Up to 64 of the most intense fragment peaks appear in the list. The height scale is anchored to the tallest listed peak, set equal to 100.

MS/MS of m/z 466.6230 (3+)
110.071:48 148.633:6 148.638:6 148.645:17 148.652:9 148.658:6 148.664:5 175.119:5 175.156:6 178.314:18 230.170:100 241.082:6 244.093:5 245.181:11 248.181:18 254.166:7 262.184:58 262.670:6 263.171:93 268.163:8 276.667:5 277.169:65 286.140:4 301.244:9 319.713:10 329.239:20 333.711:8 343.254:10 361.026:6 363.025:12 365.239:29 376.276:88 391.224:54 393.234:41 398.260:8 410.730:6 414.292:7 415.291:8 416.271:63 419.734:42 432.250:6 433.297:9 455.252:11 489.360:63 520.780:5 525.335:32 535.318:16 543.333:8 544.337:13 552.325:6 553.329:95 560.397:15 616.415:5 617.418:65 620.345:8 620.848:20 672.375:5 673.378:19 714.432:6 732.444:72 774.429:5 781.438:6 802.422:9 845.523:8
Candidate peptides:
1) [+229.1629]-VSHLDGALK[+229.1629] (high, 99%)
Formula: C57[13C]8H110N14[15N]2O17
Theoretical neutral mass: 1396.8444 Da
Precursor mass error: +2.0 ppm
Explained intensity: 64%
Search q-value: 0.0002
Observed mass: 1396.847 Da
Order not fixed by the main ion series: none
Fragment ions: 110.071 -> H immonium, 230.170 -> tag ion, 244.093 -> int. DGA, 245.181 -> y2++, 268.163 -> b3-H2O++, 277.169 -> b3++, 286.140 -> int. LDG, 301.244 -> a1, 329.239 -> b1, 333.711 -> b4++, 376.276 -> y1, 391.224 -> b5++, 398.260 -> b2-H2O, 410.730 -> b6-H2O++, 416.271 -> b2, 419.734 -> b6++, 455.252 -> b7++, 489.360 -> y2, 525.335 -> a3, 535.318 -> y8++, 553.329 -> b3, 560.397 -> y3, 617.418 -> y4, 714.432 -> y5-H2O, 732.444 -> y5, 781.438 -> b5, 845.523 -> y6

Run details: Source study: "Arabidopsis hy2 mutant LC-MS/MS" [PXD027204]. The sample originates from Arabidopsis thaliana. Conditions of this sample: strain: Col-4; material: seedlings; genotype: wild type; medium: half-strength Murashige and Skoog, 1% sucrose, agar; fraction: 5. Peptides were produced with trypsin as the protease. These are HCD spectra acquired on Orbitrap Fusion Lumos.